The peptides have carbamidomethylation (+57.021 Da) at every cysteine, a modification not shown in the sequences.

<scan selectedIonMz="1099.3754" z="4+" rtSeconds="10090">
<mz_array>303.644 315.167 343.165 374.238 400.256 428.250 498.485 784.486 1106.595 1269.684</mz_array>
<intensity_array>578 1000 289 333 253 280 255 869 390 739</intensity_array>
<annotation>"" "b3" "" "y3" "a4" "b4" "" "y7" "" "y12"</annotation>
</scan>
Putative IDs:
* ISNIQDVLPLLEEVLKTNRPLLIIADDVDGEALPTLVLNK	60%

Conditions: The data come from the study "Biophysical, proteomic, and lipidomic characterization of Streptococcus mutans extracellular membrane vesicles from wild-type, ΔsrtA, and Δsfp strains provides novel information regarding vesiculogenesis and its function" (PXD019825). Sample species: Streptococcus mutans serotype C. Recorded for this sample: material: cytoplasmic membrane; medium: Terleckyj defined medium; genotype: sfp deletion. Peptides were produced with trypsin as the protease. Acquisition instrument: Q Exactive HF.